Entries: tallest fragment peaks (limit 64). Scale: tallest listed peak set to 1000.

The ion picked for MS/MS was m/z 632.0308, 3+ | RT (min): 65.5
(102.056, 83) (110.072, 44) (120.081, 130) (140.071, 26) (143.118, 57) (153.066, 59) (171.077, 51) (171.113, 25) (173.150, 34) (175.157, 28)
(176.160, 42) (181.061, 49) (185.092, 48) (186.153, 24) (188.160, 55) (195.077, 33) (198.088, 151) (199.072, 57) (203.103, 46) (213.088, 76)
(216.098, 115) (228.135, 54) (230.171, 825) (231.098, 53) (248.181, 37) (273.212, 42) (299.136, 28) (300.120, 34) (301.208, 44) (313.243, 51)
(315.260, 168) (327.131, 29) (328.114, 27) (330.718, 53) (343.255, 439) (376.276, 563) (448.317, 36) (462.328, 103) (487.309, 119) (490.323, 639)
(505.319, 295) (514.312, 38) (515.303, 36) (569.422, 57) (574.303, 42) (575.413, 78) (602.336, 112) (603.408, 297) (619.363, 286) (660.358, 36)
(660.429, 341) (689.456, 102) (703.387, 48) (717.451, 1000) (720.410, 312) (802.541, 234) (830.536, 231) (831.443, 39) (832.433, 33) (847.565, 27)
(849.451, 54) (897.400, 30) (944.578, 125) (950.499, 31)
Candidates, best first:
- (tmt)-LFIGGLNTETNEK(tmt) [very high, 99%]
Modified residues: a TMT 6/10/11-plex tag on the N-terminus and a TMT 6/10/11-plex tag on K13; Chemical formula: C79[13C]8H142N18[15N]2O26; Precursor error: +4.9 ppm; Explained intensity: 86%; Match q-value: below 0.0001; Precursor neutral mass: 1893.071 Da
Identified fragments: 102.056 [imm. E], 120.081 [imm. F], 143.118 [internal IG-CO], 171.113 [internal IG], 198.088 [internal NT-H2O], 203.103 [internal TE-CO], 213.088 [internal TE-H2O], 216.098 [internal NT], 228.135 [internal LN], 230.171 [tag ion], 231.098 [internal TE], 315.260 [a1], 343.255 [b1], 376.276 [y1], 462.328 [a2], 487.309 [y2-H2O], 490.323 [b2], 505.319 [y2], 575.413 [a3], 602.336 [y3-NH3], 603.408 [b3], 619.363 [y3], 660.429 [b4], 689.456 [a5], 703.387 [y4-NH3], 717.451 [b5], 720.410 [y4], 802.541 [a6], 830.536 [b6], 831.443 [y5-H2O], 832.433 [y5-NH3], 849.451 [y5], 944.578 [b7], 950.499 [y6]

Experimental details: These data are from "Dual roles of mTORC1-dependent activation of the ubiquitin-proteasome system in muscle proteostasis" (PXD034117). The analysed material came from Mus musculus. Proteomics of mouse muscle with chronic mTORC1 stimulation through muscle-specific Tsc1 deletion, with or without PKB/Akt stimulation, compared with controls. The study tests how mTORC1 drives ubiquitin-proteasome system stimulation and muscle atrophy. Conditions of this sample: material: skeletal muscle. Digestion protease: trypsin. Mass spectrometer: Q Exactive HF.